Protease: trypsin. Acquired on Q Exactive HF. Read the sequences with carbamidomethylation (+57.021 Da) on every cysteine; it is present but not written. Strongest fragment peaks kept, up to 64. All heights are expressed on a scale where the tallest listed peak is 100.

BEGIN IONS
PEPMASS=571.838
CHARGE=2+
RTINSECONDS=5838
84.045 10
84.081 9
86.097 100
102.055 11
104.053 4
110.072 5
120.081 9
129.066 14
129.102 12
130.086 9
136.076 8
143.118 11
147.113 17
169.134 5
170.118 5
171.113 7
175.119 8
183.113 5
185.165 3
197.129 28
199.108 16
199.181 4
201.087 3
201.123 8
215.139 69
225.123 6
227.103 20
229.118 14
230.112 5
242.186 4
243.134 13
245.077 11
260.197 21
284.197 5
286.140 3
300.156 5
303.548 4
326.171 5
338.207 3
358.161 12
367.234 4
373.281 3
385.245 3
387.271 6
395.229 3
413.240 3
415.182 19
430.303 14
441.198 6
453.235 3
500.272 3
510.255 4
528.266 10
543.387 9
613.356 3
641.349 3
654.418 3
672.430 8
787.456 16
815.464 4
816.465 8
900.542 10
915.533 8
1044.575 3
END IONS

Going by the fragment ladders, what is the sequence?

The neutral mass of the precursor (m/z 571.838, 2+) is 1141.661 Da.

The y-ion series, read from the C-terminus, with a start of 19.018 (water plus a proton):
y1 147.113: +128.095 = K
y2 260.197: +113.084 = L/I
y3 373.281: +113.084 = L/I
y4 430.303: +57.022 = G
y5 543.387: +113.084 = L/I
y6 672.430: +129.043 = E
y7 787.456: +115.026 = D
y8 900.542: +113.086 = L/I
End of the y ladder to MH+: 242.13 = a mass that would fit E + L/I, or K + N

Combined: <gap 242.13>LDELGLLK. These steps give only the mass of each gap. L is written for L/I.

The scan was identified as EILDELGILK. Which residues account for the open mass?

Gap 242.13 -> EI (242.127)
Its calculated mass is 1141.659 Da, and the precursor gives 1141.661.

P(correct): 0.99
Fragment ions: imm(E-H2O) (84.045), imm(K-NH3) (84.081), imm(L/I) (86.097), a1+ (102.055), y1-H2O+ (129.102), y1-NH3+ (130.086), internal LG-CO (143.118), y1+ (147.113), internal LG (171.113), internal LD-CO (201.123), a2+ (215.139), b2-H2O+ (225.123), internal LD (229.118), y2-H2O+ (242.186), b2+ (243.134), internal DE (245.077), y2+ (260.197), internal LGI (284.197), internal ELG (300.156), b3-H2O+ (338.207), internal LDE (358.161), y3+ (373.281), internal ELGI (413.240), internal DELG (415.182), y4+ (430.303), b4-H2O+ (453.235), y5+ (543.387), y6-H2O+ (654.418), y6+ (672.430), y7+ (787.456), y8+ (900.542)